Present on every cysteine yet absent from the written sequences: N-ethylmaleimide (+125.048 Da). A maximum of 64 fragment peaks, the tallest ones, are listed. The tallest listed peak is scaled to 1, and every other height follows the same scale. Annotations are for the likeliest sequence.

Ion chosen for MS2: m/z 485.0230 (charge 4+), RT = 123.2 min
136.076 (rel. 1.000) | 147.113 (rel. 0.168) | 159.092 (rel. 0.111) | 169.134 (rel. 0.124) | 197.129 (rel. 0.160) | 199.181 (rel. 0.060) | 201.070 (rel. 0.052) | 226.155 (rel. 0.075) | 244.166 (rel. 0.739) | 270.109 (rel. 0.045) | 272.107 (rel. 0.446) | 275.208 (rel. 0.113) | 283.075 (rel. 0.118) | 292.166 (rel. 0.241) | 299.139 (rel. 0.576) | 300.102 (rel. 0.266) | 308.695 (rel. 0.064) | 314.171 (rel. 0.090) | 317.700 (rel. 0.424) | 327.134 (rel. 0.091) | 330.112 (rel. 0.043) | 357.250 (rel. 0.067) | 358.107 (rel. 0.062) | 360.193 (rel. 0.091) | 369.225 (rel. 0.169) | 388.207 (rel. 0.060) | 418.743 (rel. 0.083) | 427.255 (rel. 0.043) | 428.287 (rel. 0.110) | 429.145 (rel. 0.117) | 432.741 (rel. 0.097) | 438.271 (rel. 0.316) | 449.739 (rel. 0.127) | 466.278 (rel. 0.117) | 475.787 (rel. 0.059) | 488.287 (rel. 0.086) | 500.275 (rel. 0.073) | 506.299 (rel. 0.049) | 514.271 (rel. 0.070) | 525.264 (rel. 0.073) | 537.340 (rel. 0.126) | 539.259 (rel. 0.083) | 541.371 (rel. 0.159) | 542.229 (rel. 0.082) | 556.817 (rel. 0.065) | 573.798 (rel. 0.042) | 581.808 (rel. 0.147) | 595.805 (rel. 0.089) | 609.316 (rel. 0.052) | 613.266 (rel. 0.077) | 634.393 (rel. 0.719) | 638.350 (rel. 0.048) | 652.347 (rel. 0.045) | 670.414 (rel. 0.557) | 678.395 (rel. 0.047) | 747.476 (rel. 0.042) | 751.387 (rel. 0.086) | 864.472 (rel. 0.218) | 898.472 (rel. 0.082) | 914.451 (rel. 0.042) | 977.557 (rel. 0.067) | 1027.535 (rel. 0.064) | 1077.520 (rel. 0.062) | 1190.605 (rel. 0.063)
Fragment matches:
136.08  immonium Y
634.39  y5
299.14  a2
317.70  y5^2+
438.27  y3
292.17  YK internal
147.11  y1
197.13  PV internal
537.34  y4
169.13  PV-CO internal
275.21  y2
159.09  immonium W
327.13  b2
360.19  PVY internal
595.81  b9^2+
488.29  PVYK internal
539.26  b8^2+
1190.61  b9
1077.52  b8
652.35  b10^2+
747.48  y6
Leading candidate: YYWGHKEILIPVYKK
Confidence in the match: confident, 99%
PTMs: none; Elemental formula: C97H141N21O21; Calculated mass: 1936.0611 Da; Precursor error: +0.9 ppm; Bond coverage: 8 of 14; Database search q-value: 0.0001; Residues whose order the peaks leave open: W3-I8

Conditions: The sample was obtained from Drosophila melanogaster. The sample: strain: S2R+; material: cells; genotype: control knockdown (lacZ dsRNA). Cleaved with trypsin. Data were collected with HCD fragmentation on Q Exactive Plus.